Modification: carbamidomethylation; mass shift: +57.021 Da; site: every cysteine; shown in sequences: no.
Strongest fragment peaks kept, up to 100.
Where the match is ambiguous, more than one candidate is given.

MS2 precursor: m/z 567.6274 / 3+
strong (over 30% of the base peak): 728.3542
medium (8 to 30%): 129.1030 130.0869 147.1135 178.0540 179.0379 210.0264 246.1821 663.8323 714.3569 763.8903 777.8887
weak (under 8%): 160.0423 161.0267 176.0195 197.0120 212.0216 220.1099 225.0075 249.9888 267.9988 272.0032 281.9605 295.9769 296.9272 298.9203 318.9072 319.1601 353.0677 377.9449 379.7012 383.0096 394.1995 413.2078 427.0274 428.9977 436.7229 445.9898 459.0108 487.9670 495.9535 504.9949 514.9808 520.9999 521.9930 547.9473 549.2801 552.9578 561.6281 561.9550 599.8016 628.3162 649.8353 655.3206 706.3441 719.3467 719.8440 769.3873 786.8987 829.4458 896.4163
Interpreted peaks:
- y1 +K, 147.11
- y2 +V, 246.18
- y8, 829.45
- b7(2+), 379.70
- b8(2+) +N, 436.72
- b10(2+) +PQ, 549.28
- b11(2+) +T, 599.80
- b12(2+) +G, 628.32
- b13(2+) +A, 663.83
- b14(2+) +E, 728.35
- b15(2+) +V, 777.89
- y1-H2O, 129.10
- y1-NH3, 130.09
- y15-H2O(2+), 763.89
- b13-NH3(2+), 655.32
- b14-H2O(2+), 719.35
- b14-NH3(2+), 719.84
- p-H2O(3+), 561.63
- p-NH3(3+), 561.96
Proposed sequence: RAESTGRNPQTGAEVK [99%]
PTMs: none
Theoretical neutral mass: 1699.8602 Da
Share of listed intensity explained: 63%
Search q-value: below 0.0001

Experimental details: The digestion used trypsin. Data acquired on Q Exactive.